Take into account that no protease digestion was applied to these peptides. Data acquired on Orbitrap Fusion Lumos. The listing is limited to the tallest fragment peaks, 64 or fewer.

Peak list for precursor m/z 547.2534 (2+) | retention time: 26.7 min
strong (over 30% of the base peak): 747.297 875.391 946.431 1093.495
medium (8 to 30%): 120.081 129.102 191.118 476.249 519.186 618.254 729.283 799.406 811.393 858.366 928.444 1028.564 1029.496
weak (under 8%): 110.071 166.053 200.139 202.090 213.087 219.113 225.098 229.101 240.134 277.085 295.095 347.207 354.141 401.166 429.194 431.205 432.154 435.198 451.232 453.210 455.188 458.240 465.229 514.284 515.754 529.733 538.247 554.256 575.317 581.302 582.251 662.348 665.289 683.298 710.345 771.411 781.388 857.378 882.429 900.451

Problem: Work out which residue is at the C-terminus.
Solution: M, that is, methionine.

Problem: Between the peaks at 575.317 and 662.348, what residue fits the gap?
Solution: Subtraction gives 87.031, which matches the residue mass of serine (S) (87.032).

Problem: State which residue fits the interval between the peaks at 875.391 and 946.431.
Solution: A residue mass of 71.037, that of alanine (A), matches the observed gap of 71.040.

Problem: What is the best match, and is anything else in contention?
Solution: FAKEVSHEM[Oxidation], probability 0.99

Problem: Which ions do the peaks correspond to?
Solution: 110.071 (imm(H)); 120.081 (imm(F)); 166.053 (y1); 191.118 (a2); 200.139 (internal AK); 219.113 (b2); 225.098 (internal SH); 277.085 (y2-H2O); 295.095 (y2); 347.207 (b3); 354.141 (internal SHE); 429.194 (y7-H2O^2); 432.154 (y3); 453.210 (internal EVSH); 455.188 (y4-CH4SO); 458.240 (b4-H2O); 476.249 (b4); 519.186 (y4); 538.247 (precursor-H2O^2); 554.256 (y5-CH4SO); 575.317 (b5); 618.254 (y5); 662.348 (b6); 683.298 (y6-CH4SO); 729.283 (y6-H2O); 747.297 (y6); 771.411 (a7); 799.406 (b7); 811.393 (y7-CH4SO); 857.378 (y7-H2O); 858.366 (y7-NH3); 875.391 (y7); 882.429 (y8-CH4SO); 900.451 (a8); 928.444 (b8); 946.431 (y8); 1093.495 (precursor)